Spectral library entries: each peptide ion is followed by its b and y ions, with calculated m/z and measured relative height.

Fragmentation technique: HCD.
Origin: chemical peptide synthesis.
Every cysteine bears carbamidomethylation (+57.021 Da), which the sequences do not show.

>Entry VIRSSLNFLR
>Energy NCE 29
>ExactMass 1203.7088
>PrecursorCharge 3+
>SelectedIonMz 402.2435
ProductMz | Intensity | Ion
----- | ----- | -----
175.119 | 559 | y1
213.160 | 15 | b2
218.139 | 38 | y3++
272.166 | 63 | b5++
288.203 | 375 | y2
369.261 | 61 | b3
435.271 | 581 | y3
456.293 | 24 | b4
459.264 | 21 | b8++
496.785 | 538 | y8++
543.325 | 736 | b5
549.314 | 999 | y4
553.327 | 990 | y9++
656.409 | 287 | b6
662.398 | 53 | y5
770.452 | 163 | b7
836.462 | 66 | y7

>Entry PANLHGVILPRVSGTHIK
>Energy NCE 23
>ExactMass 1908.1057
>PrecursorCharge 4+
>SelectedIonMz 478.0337
ProductMz | Intensity | Ion
----- | ----- | -----
147.113 | 184 | y1
169.097 | 60 | b2
260.197 | 106 | y2
267.145 | 422 | b5++
283.140 | 45 | b3
295.656 | 264 | b6++
345.190 | 201 | b7++
390.237 | 22 | b11+++
396.224 | 95 | b4
401.732 | 24 | b8++
458.274 | 12 | b9++
497.793 | 176 | y9++
505.304 | 133 | y14+++
533.283 | 24 | b5
542.998 | 42 | y15+++
550.646 | 480 | b16+++
554.335 | 177 | y10++
581.013 | 409 | y16+++
588.341 | 87 | b17+++
590.305 | 59 | b6
604.692 | 999 | y17+++
610.877 | 548 | y11++
660.411 | 134 | y12++
688.922 | 757 | y13++
756.936 | 165 | b15++
757.452 | 171 | y14++
825.465 | 177 | b16++

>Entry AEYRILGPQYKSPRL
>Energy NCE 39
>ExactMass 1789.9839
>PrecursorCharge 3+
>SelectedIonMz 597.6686
ProductMz | Intensity | Ion
----- | ----- | -----
132.102 | 61 | y1
201.087 | 161 | b2
260.629 | 37 | b4++
288.203 | 36 | y2
300.695 | 44 | y5++
317.171 | 16 | b5++
364.150 | 19 | b3
385.256 | 255 | y3
402.224 | 31 | b7++
472.288 | 744 | y4
494.782 | 42 | y8++
514.780 | 21 | b9++
520.251 | 422 | b4
523.293 | 45 | y9++
579.835 | 29 | y10++
600.383 | 583 | y5
633.336 | 213 | b5
714.428 | 20 | y12++
746.420 | 283 | b6
763.446 | 619 | y6
795.959 | 93 | y13++
803.441 | 999 | b7
860.481 | 46 | y14++
891.505 | 177 | y7
988.557 | 33 | y8
1028.552 | 200 | b9
1045.579 | 88 | y9
1158.663 | 32 | y10
1191.616 | 29 | b10

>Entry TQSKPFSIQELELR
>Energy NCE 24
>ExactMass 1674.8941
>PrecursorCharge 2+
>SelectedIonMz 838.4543
ProductMz | Intensity | Ion
----- | ----- | -----
175.119 | 51 | y1
230.114 | 331 | b2
288.203 | 91 | y2
317.146 | 190 | b3
417.246 | 59 | y3
445.241 | 94 | b4
445.243 | 94 | b8++
616.338 | 35 | y10++
659.372 | 48 | y5
680.385 | 124 | y11++
723.901 | 282 | y12++
787.431 | 81 | y6
900.515 | 50 | y7
987.547 | 64 | y8
1134.615 | 37 | y9
1231.668 | 999 | y10
1359.763 | 42 | y11
1446.795 | 120 | y12

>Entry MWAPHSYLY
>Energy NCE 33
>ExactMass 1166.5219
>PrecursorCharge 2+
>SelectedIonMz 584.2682
ProductMz | Intensity | Ion
----- | ----- | -----
182.081 | 999 | y1
295.165 | 294 | y2
312.142 | 58 | b5++
318.127 | 684 | b2
355.658 | 113 | b6++
389.164 | 168 | b3
437.189 | 38 | b7++
458.229 | 52 | y3
486.217 | 91 | b4
518.748 | 24 | y8++
623.276 | 58 | b5
682.320 | 502 | y5
710.308 | 127 | b6
779.372 | 610 | y6
850.409 | 518 | y7
986.455 | 152 | b8
1036.489 | 170 | y8

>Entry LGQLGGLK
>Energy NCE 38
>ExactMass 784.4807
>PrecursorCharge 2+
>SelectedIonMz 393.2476
ProductMz | Intensity | Ion
----- | ----- | -----
147.113 | 999 | y1
171.113 | 219 | b2
244.166 | 380 | y5++
260.197 | 234 | y2
317.218 | 205 | y3
374.240 | 659 | y4
487.324 | 373 | y5
672.404 | 569 | y7

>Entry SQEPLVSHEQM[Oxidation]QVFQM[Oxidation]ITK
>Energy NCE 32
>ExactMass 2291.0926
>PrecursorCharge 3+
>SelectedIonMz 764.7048
ProductMz | Intensity | Ion
----- | ----- | -----
147.113 | 46 | y1
216.098 | 999 | b2
248.160 | 185 | y2
345.140 | 252 | b3
361.245 | 94 | y3
508.280 | 123 | y4
555.277 | 23 | b5
636.339 | 39 | y5
776.368 | 109 | y12++
783.407 | 225 | y6
819.884 | 160 | y13++
869.419 | 73 | y14++
882.475 | 44 | y7
925.961 | 45 | y15++
974.487 | 437 | y16++
1010.534 | 42 | y8
1039.008 | 81 | y17++
1414.671 | 38 | y11

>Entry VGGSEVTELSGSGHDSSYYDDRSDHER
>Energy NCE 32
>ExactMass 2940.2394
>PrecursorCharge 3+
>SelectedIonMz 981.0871
ProductMz | Intensity | Ion
----- | ----- | -----
157.097 | 99 | b2
175.119 | 297 | y1
214.119 | 53 | b3
301.151 | 81 | b4
400.194 | 97 | y6++
430.193 | 257 | b5
441.220 | 747 | y3
457.707 | 204 | y7++
529.262 | 67 | b6
759.352 | 109 | b8
765.316 | 276 | y12++
799.381 | 125 | y6
822.830 | 113 | y13++
891.359 | 62 | y14++
914.407 | 127 | y7
919.870 | 122 | y15++
991.897 | 376 | y17++
1035.413 | 844 | y18++
1091.955 | 638 | y19++
1156.476 | 402 | y20++
1207.000 | 999 | y21++
1256.534 | 228 | y22++
1412.629 | 53 | b15
1421.593 | 72 | y26++
1529.625 | 100 | y12

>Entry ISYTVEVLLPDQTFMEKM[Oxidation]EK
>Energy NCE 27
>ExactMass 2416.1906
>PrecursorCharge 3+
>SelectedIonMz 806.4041
ProductMz | Intensity | Ion
----- | ----- | -----
147.113 | 40 | y1
201.123 | 284 | b2
212.099 | 23 | y3++
364.187 | 73 | b3
423.191 | 51 | y3
465.234 | 146 | b4
551.286 | 51 | y4
564.303 | 68 | b5
594.275 | 45 | y9++
651.789 | 20 | y10++
680.328 | 71 | y5
693.345 | 61 | b6
700.315 | 999 | y11++
756.857 | 677 | y12++
792.414 | 77 | b7
811.369 | 45 | y6
813.399 | 547 | y13++
862.934 | 400 | y14++
905.498 | 55 | b8
927.455 | 768 | y15++
958.437 | 52 | y7
976.989 | 360 | y16++
1027.513 | 307 | y17++
1059.485 | 57 | y8
1109.045 | 185 | y18++
1152.561 | 188 | y19++
1187.543 | 53 | y9
1302.570 | 20 | y10
1399.623 | 637 | y11
1512.707 | 74 | y12
1625.791 | 42 | y13
1724.860 | 22 | y14

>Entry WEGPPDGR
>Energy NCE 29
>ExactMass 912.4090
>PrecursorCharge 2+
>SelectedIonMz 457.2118
ProductMz | Intensity | Ion
----- | ----- | -----
175.119 | 24 | y1
222.614 | 3 | y4++
232.140 | 320 | y2
271.140 | 70 | y5++
299.651 | 6 | y6++
316.129 | 120 | b2
347.167 | 38 | y3
373.151 | 21 | b3
444.220 | 124 | y4
541.273 | 240 | y5
598.294 | 999 | y6
727.337 | 301 | y7